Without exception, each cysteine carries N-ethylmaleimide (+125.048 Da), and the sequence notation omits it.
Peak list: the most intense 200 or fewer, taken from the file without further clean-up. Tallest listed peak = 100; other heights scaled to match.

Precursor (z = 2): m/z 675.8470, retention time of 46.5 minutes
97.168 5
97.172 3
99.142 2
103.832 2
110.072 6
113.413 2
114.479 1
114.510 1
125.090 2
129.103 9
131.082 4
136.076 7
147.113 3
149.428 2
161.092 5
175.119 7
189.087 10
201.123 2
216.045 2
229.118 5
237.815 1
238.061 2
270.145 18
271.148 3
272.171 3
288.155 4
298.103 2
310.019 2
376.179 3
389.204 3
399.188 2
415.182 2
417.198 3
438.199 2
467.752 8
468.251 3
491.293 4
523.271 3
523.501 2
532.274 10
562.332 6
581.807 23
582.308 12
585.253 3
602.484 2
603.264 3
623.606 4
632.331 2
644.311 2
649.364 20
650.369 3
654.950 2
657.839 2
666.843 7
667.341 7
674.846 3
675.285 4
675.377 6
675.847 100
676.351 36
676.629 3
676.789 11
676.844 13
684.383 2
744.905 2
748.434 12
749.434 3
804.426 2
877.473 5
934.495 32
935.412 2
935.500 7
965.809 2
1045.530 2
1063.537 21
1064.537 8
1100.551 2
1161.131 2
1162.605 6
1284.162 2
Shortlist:
* STVEGEVSASTKR (near certain)
Modifications: none
Formula: C54H95N17O23
Monoisotopic mass: 1349.6787 Da
Matched intensity: 76%
Backbone bonds with an ion: 10 of 12
Neutral mass: 1349.679 Da
Ion assignments:
  675.847 parent++
  676.351 parent++ iso1
  934.495 y9
  581.807 y11++
  1063.537 y10
  649.364 y6
  270.145 b3-H2O
  748.434 y7
  582.308 y11++ iso1
  532.274 y10++
  189.087 b2
  467.752 y9++
  1064.537 y10 iso1
  175.119 y1
  666.843 parent-H2O++
  667.341 parent-H2O++ iso1
  935.500 y9 iso1
  562.332 y5
  1162.605 y11
  229.118 internal VE
  877.473 y8
  161.092 a2
  288.155 b3
  491.293 y4
  523.271 y10-H2O++
  749.434 y7 iso1
  271.148 b3-H2O iso1
  417.198 b4
  650.369 y6 iso1
  603.264 b6
  468.251 y9++ iso1
  389.204 a4
  585.253 b6-H2O
  1045.530 y10-H2O
  399.188 b4-H2O
  415.182 internal VEGE
  201.123 internal TV
  632.331 y12++

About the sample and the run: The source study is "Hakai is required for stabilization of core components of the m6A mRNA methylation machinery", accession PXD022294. The sample is from Drosophila melanogaster. Experimental condition: strain: S2R+; material: cells; genotype: control knockdown (lacZ dsRNA). The digestion used trypsin. MS instrument: Q Exactive Plus | fragmentation: HCD.